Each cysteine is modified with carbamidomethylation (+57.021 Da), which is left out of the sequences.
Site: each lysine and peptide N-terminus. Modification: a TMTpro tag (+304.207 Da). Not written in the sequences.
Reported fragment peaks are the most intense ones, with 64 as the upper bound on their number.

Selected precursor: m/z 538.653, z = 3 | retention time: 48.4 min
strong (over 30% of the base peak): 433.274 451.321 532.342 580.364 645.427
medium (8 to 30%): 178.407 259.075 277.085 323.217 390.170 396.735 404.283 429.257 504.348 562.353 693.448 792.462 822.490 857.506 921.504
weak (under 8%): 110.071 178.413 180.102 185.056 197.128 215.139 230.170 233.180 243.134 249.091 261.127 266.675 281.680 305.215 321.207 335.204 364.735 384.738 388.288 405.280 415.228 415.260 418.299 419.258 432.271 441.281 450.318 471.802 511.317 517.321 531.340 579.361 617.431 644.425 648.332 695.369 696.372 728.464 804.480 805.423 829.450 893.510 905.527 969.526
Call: LNLM[Oxidation]ELEK
Probability correct: 60%
Alternative assignments: LNLM[Oxidation]LEEK 15%
The peaks leave doubt about the order of one residue pair.
Measured neutral mass: 1612.937 Da
Ions assigned for the leading candidate: 451.321 -> y1; 580.364 -> y2; 693.448 -> y3; 822.490 -> y4; 969.526 -> y5; 418.299 -> b1; 532.342 -> b2; 645.427 -> b3; 792.462 -> b4; 921.504 -> b5; 562.353 -> y2-H2O; 281.680 -> y2-H2O 2+; 804.480 -> y4-H2O; 905.527 -> y5-CH4SO; 728.464 -> b4-CH4SO; 857.506 -> b5-CH4SO; 504.348 -> a2; 617.431 -> a3; 893.510 -> a5; 517.321 -> parent-CH4SO 3+; 215.139 -> internal EL-CO; 243.134 -> internal EL; 249.091 -> internal M[Oxidation]E-CO; 259.075 -> internal M[Oxidation]E-H2O; 261.127 -> internal LM[Oxidation]; 277.085 -> internal M[Oxidation]E; 390.170 -> internal LM[Oxidation]E; 305.215 -> cleaved tag

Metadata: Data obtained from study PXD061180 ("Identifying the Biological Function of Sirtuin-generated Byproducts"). Material from Homo sapiens was analysed. Proteolytic enzyme: trypsin. These are HCD spectra acquired on Orbitrap Fusion Lumos.